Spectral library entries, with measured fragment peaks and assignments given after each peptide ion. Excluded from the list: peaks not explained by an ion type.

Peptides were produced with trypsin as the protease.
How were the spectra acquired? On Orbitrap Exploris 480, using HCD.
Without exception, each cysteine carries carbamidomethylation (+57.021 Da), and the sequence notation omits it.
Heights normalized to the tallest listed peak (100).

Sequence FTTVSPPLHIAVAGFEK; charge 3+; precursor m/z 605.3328
<peaks>
    120.081 : 100 "immonium F"
    129.102 : 21 "y1-18"
    130.086 : 13 "y1-17"
    147.113 : 20 "y1"
    221.129 : 33 "a2"
    228.135 : 12 "int(VAG)"
    231.116 : 20 "b2-18"
    249.124 : 13 "b2"
    258.145 : 7 "y2-18"
    332.160 : 19 "b3-18"
    486.270 : 8 "y9^2"
    551.281 : 11 "y5"
    591.341 : 11 "y11^2"
    639.864 : 65 "y12^2"
    683.379 : 24 "y13^2"
    721.387 : 22 "y7"
    834.464 : 15 "y8"
    971.527 : 13 "y9"
    1181.669 : 21 "y11"
    1278.716 : 7 "y12"
</peaks>
Posterior probability: 99%

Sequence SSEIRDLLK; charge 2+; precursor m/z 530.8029
<peaks>
    129.102 : 72 "y1-18"
    130.086 : 77 "y1-17"
    147.077 : 22 "a2"
    147.113 : 100 "y1"
    157.061 : 9 "b2-18"
    175.071 : 18 "b2"
    229.119 : 4 "int(DL)"
    242.186 : 3 "y2-18"
    260.196 : 26 "y2"
    286.104 : 12 "b3-18"
    304.114 : 8 "b3"
    344.668 : 7 "b6^2"
    373.280 : 13 "y3"
    379.249 : 13 "y6^2"
    487.286 : 11 "y8^2"
    488.306 : 4 "y4"
    498.304 : 3 "int(IRDL)"
    514.262 : 7 "int(EIRD)"
    521.801 : 6 "p-18^2"
    573.304 : 5 "b5"
    644.409 : 9 "y5"
    688.326 : 80 "b6"
    757.493 : 19 "y6"
    773.415 : 26 "a7"
    783.405 : 5 "b7-18"
    801.410 : 84 "b7"
    868.523 : 6 "y7-18"
    869.514 : 8 "y7-17"
    896.484 : 3 "b8-18"
    914.495 : 75 "b8"
    973.568 : 9 "y8"
</peaks>
Posterior probability: 99%

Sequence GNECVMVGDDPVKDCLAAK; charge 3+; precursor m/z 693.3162
<peaks>
    129.102 : 54 "y1-18"
    130.086 : 25 "y1-17"
    147.113 : 48 "y1"
    155.045 : 22 "b2-17"
    172.072 : 34 "b2"
    201.123 : 12 "y2-17"
    218.150 : 100 "y2"
    284.089 : 15 "b3-17"
    301.114 : 24 "b3"
    501.275 : 19 "y9^2"
    558.788 : 14 "y10^2"
    644.814 : 37 "y12^2"
    759.867 : 35 "y14^2"
    805.423 : 13 "y7"
    809.401 : 14 "y15^2"
    1001.545 : 27 "y9"
    1288.623 : 22 "y12"
</peaks>
Posterior probability: 99%